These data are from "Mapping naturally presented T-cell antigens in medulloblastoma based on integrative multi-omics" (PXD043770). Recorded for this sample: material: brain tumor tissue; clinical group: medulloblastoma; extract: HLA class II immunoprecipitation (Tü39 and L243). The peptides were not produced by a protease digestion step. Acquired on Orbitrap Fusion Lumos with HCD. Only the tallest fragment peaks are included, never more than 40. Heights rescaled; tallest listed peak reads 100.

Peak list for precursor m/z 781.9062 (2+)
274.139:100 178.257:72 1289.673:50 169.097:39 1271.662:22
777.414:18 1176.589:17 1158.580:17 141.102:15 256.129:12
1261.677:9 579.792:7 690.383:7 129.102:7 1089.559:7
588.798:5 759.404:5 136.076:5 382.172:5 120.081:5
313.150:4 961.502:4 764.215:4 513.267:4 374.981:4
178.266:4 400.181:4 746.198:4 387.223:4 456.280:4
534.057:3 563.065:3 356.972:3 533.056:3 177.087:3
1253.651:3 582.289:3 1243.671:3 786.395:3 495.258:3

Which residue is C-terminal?
Serine, i.e. S.

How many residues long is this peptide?
Its length is 15 residues.

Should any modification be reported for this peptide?
None to report.

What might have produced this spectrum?
KVDLSFSPSQSLPAS
Posterior probability: 99%

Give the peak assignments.
274.139 y3
1289.673 b12
169.097 internal-PA
1271.662 b12-H2O
777.414 b7
1176.589 b11
1158.580 b11-H2O
141.102 internal-PA-CO
256.129 y3-H2O
1261.677 a12
579.792 b11-H2O(2+)
690.383 b6
1089.559 b10
588.798 b11(2+)
759.404 b7-H2O
120.081 imm(F)
313.150 internal-PSQ
961.502 b9
513.267 internal-PSQSL
400.181 internal-SPSQ
387.223 y4
456.280 b4
177.087 y2
786.395 y8

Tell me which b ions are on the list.
b4, b6, b7, b9, b10, b11 and b12.

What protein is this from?
Alpha-2-macroglobulin (A2M, P01023), residues 567 to 581.

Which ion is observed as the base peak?
The peak at m/z 274.139 comes from y3, that is, the last 3 residues (PAS), charge 1+.

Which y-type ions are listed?
y2, y3, y4 and y8.